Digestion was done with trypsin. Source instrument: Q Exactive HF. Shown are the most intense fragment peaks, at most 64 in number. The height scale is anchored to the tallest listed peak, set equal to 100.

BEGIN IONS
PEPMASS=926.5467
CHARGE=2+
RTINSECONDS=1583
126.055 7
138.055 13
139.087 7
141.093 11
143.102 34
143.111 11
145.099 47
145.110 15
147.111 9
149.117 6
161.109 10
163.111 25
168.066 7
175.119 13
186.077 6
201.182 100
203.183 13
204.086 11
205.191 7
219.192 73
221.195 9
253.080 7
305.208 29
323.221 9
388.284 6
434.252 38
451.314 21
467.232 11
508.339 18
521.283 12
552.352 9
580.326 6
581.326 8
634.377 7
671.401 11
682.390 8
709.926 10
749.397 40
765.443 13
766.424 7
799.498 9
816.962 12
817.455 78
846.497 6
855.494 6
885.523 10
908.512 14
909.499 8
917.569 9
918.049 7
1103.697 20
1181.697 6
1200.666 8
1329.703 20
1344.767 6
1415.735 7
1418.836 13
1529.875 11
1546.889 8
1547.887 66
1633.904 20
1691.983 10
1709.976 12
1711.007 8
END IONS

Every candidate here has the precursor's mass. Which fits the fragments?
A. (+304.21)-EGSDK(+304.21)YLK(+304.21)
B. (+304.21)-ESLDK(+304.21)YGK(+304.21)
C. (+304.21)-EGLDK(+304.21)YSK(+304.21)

B: (+304.21)-ESLDK(+304.21)YGK(+304.21). In terms of matched b and y ions, the counts are 4 for A, 13 for B and 4 for C.

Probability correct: 0.99
Interpreted peaks: 749.397 -> b(4), 434.252 -> b(1), 451.314 -> y(1), 1103.697 -> y(4), 508.339 -> y(2), 1418.836 -> y(7), 521.283 -> b(2), 671.401 -> y(3), 709.926 -> y(7)(2+), 552.352 -> y(4)(2+), 634.377 -> b(3), 918.049 -> precursor-17(2+), 1344.767 -> b(6), 1181.697 -> b(5)